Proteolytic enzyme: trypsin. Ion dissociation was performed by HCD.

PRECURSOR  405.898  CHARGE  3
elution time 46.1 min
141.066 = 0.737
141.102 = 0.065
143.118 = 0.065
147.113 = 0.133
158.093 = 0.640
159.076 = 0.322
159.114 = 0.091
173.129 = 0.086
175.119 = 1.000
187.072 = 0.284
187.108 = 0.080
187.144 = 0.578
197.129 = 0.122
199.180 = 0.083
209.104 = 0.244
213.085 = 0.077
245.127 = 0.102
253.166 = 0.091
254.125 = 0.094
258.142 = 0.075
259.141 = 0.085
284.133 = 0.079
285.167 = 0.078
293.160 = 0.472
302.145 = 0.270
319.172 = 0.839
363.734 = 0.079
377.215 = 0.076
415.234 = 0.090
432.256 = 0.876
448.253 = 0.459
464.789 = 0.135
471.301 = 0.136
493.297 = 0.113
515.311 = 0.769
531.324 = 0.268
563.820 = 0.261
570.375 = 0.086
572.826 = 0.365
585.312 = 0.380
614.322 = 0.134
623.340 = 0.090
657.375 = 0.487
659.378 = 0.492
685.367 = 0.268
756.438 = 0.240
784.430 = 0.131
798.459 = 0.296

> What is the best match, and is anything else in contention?
ADTLRGAVLGSR
Confidence: very high

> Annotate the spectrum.
158.093: y(1)-NH3
159.076: a(2)
175.119: y(1)
187.072: b(2)
245.127: y(2)-NH3
258.142: LGS internal
285.167: RGA internal
302.145: y(3)-NH3
319.172: y(3)
415.234: y(4)-NH3
432.256: y(4)
464.789: y(9) 2+
515.311: y(10) 2+
531.324: y(5)
563.820: y(11)-H2O 2+
572.826: y(11) 2+
614.322: b(6)
659.378: y(7)
685.367: b(7)
756.438: a(8)
784.430: b(8)
798.459: y(8)-NH3